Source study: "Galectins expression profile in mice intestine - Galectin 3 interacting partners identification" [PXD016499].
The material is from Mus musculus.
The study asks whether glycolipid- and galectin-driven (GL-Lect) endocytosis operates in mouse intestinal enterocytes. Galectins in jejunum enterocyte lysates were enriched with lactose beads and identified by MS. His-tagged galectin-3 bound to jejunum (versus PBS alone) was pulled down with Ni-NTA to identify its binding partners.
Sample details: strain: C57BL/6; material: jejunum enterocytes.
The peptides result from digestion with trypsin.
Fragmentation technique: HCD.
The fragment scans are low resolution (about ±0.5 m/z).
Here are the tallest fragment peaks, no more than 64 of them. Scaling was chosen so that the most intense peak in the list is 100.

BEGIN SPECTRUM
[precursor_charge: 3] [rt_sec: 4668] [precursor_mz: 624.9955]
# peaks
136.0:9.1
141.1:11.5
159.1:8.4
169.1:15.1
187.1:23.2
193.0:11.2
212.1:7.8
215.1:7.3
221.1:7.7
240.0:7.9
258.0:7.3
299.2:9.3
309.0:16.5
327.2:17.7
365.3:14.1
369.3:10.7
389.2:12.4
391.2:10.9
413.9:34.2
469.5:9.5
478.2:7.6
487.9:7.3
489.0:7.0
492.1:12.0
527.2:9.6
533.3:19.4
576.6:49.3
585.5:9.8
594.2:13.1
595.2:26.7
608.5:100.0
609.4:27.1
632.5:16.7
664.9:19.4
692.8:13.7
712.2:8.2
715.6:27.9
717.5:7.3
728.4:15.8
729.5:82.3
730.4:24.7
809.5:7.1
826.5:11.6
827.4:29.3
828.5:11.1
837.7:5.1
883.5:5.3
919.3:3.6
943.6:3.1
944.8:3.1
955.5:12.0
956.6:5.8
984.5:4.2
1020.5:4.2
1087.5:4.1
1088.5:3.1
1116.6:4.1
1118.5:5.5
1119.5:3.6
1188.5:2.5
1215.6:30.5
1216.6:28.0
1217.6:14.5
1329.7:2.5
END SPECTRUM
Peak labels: 136.0 [Imm-Y]; 159.1 [a2]; 169.1 [b2-H2O]; 187.1 [b2]; 240.0 [b3-H2O]; 258.0 [b3]; 327.2 [b4-H2O]; 369.3 [b8-H2O²⁺]; 478.2 [y7²⁺]; 527.2 [b6-H2O]; 608.5 [y9²⁺]; 664.9 [y10²⁺]; 715.6 [y11²⁺]; 728.4 [y5]; 809.5 [y6-H2O]; 827.4 [y6]; 828.5 [y6+i]; 955.5 [y7]; 956.6 [y7+i]; 1118.5 [y8]; 1119.5 [y8+i]; 1215.6 [y9]; 1216.6 [y9+i]
Plausible peptides:
1) EGASVTLPYQVFFMRK [confident, 99%]
Formula: C87H133N21O23S | Calculated monoisotopic mass: 1871.9604 Da | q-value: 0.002 | Species: Mus musculus